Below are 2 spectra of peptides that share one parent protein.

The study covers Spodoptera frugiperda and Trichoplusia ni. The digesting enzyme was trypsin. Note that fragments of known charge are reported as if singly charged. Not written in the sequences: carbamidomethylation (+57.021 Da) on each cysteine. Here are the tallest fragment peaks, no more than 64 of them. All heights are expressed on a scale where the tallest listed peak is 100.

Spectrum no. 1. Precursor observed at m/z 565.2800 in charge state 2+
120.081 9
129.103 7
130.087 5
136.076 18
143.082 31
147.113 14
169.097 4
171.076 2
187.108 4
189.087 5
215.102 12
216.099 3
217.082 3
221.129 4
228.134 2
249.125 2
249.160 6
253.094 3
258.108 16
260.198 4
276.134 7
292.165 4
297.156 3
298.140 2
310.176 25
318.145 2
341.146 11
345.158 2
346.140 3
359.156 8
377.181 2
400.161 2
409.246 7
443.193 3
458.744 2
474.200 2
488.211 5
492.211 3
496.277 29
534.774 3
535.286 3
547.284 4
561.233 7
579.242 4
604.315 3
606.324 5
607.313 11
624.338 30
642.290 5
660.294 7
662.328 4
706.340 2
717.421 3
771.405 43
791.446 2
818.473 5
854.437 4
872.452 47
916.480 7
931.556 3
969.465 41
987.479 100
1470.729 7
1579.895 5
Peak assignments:
y1 147.113
y2 310.176
y3 409.246
y4 496.277
y5 624.338
y6 771.405
y7 872.452
y8 987.479
b1 143.082
b2 258.108
b3 359.156
y1-H2O 129.103
y1-NH3 130.087
y2-H2O 292.165
y5-H2O 606.324
y5-NH3 607.313
y7-H2O 854.437
y8-H2O 969.465
b3-H2O 341.146
b4-H2O 488.211
int. SV-H2O 169.097
int. SV 187.108
int. DT-CO 189.087
int. QS 216.099
int. DT 217.082
int. TF-CO 221.129
int. TF 249.125
int. FQ 276.134
int. TFQ 377.181
int. DTFQ 492.211
F immonium 120.081
Y immonium 136.076
Likeliest peptide: [+43.0058]-VDTFQSVYK (85%)

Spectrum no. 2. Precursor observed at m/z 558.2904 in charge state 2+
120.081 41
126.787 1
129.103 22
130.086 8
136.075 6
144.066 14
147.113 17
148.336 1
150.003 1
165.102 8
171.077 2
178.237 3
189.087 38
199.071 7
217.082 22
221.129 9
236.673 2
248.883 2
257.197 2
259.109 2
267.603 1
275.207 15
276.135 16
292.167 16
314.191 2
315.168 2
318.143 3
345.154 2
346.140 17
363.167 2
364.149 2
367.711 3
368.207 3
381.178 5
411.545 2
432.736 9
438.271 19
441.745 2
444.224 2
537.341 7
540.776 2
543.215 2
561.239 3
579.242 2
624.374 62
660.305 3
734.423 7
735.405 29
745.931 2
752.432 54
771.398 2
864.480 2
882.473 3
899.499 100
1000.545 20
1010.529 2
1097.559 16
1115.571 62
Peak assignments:
y1 147.113
y2 275.207
y3 438.271
y4 537.341
y5 624.374
y6 752.432
y7 899.499
y8 1000.545
b2 217.082
b3 364.149
b5 579.242
y1-H2O 129.103
y1-NH3 130.086
y2-H2O 257.197
y6-H2O 734.423
y6-NH3 735.405
y6-H2O(2+) 367.711
y6-NH3(2+) 368.207
y7-NH3 882.473
y7-NH3(2+) 441.745
b2-H2O 199.071
b3-H2O 346.140
b6-H2O 660.305
a2 189.087
prec 1115.571
int. FQ 276.135
int. YK 292.167
int. QSV 315.168
int. FQS-H2O 345.154
int. FQS 363.167
F immonium 120.081
Y immonium 136.075
Likeliest peptide: DTFQSVYKK (99%)

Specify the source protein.
Small ribosomal subunit protein eS7 (RpS7, Q962S0, Spodoptera frugiperda).

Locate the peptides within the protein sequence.
VDTFQSVYK (166-174), DTFQSVYKK (167-175).

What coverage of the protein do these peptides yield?
Out of 190 residues, 10; that is 5%.